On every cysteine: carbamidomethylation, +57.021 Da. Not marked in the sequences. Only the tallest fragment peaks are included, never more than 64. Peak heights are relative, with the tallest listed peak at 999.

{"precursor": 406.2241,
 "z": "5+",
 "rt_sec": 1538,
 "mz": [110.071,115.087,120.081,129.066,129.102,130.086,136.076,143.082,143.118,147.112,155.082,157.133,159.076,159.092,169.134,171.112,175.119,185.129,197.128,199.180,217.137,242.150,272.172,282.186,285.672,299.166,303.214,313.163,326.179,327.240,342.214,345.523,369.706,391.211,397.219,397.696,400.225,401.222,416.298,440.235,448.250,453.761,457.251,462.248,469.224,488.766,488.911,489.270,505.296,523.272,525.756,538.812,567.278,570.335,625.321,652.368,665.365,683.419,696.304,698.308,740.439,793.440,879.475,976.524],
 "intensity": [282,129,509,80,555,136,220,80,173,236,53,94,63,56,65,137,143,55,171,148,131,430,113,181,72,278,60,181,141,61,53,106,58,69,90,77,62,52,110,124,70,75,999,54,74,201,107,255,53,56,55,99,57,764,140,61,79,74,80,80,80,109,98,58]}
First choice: ARYPHLGQKPGGSDFLRK
P(correct): 99%
Other possibilities: none
Formula: C91H143N29O24 | Theoretical neutral mass: 2026.0861 Da | Mass error: -1.0 ppm | Share of listed intensity explained: 37% | Precursor neutral mass: 2026.084 Da
Identified fragments:
ion	m/z
y1	147.11
y2	303.21
y3	416.30
y4(2+)	282.19
y8	879.48
y8(2+)	440.24
y9	976.52
y9(2+)	488.77
y9(3+)	326.18
b3	391.21
b5	625.32
b5(2+)	313.16
b6(2+)	369.71
b8(2+)	462.25
b14(3+)	488.91
y1-H2O	129.10
y1-NH3	130.09
imm(H)	110.07
imm(F)	120.08
imm(Y)	136.08

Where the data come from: The study covers Homo sapiens and Mus musculus. Conditions of this sample: strain: C57BL/6; material: cerebellum; genotype: Sacs knockout; extract: whole tissue lysate (8 M urea); method: Orbitrap Exploris 480. The enzyme used for digestion was trypsin. The method of fragmentation was HCD.